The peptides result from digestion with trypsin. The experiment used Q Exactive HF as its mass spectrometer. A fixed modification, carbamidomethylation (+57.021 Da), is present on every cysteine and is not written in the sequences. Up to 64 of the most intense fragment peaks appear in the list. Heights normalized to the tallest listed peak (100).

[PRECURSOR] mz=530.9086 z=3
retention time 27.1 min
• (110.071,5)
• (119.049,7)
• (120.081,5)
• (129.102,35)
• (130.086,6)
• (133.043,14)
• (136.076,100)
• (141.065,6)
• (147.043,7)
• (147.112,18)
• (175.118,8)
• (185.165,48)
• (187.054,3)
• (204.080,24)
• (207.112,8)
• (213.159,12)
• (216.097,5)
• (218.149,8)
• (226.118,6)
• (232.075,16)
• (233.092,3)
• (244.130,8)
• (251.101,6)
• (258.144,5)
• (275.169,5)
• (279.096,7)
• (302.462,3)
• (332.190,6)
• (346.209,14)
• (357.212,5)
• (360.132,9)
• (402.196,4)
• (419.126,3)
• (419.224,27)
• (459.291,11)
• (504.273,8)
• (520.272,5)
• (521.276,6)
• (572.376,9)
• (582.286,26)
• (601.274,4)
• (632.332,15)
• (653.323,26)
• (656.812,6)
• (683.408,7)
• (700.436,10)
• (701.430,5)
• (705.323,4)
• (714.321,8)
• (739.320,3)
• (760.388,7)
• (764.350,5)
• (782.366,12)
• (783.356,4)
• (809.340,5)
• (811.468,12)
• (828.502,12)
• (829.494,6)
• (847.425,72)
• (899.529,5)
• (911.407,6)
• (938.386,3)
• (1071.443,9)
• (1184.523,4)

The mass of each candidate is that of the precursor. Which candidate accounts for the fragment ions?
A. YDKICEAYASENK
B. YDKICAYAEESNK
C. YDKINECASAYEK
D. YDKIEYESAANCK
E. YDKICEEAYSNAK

E, namely YDKICEEAYSNAK.

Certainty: near certain
Peak labels:
147.112,y1
218.149,y2
332.190,y3
419.224,y4
582.286,y5
653.323,y6
782.366,y7
911.407,y8
1071.443,y9
1184.523,y10
656.812,y11++
714.321,y12++
279.096,b2
520.272,b4
809.340,b6
938.386,b7
129.102,y1-H2O
130.086,y1-NH3
402.196,y4-NH3
764.350,y7-H2O
705.323,y12-H2O++
251.101,a2
357.212,internal DKI
133.043,imm(C(cam))
136.076,imm(Y)
Probable co-eluting peptide: VISQQSLER (2+), giving y1 175.118, b2 213.159, y4 504.273, y5 632.332, y6 760.388, y7 847.425